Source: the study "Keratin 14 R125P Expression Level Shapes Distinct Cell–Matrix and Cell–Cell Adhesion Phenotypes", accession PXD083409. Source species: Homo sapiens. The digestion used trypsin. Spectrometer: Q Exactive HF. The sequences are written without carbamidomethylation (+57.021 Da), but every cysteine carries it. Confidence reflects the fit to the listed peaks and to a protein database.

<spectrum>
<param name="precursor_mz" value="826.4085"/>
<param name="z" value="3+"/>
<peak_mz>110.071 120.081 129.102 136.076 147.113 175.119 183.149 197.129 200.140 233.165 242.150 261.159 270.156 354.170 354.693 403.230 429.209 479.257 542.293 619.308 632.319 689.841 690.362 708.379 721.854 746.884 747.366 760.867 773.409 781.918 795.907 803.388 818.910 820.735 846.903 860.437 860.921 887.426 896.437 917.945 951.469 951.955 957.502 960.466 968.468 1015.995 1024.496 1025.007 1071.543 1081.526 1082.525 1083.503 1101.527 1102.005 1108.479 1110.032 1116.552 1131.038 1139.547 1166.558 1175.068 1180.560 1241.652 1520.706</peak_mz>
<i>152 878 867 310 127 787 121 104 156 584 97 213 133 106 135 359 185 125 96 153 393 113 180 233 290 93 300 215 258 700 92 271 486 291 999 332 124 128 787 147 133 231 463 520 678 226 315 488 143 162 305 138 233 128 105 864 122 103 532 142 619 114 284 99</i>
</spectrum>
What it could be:
#1 KANDITDEVLDGLNPIQTDVER plus a sodium ion in place of a proton (+21.982 Da), site not determined: fairly high, 90%
Species: Homo sapiens
Assignments:
- 175.119: y1
- 403.230: y3
- 619.308: y5
- 747.366: y6
- 957.502: y8
- 479.257: y8(2+)
- 1071.543: y9
- 1241.652: y11
- 689.841: y12(2+)
- 795.907: y14(2+)
- 917.945: y16(2+)
- 968.468: y17(2+)
- 1025.007: y18(2+)
- 1082.525: y19(2+)
- 1139.547: y20(2+)
- 1175.068: y21(2+)
- 200.140: b2
- 429.209: b4
- 542.293: b5
- 1520.706: b14
- 760.867: b14(2+)
- 1015.995: y18-H2O(2+)
- 1131.038: y20-NH3(2+)
- 1166.558: y21-NH3(2+)
- 820.735: parent-NH3(3+)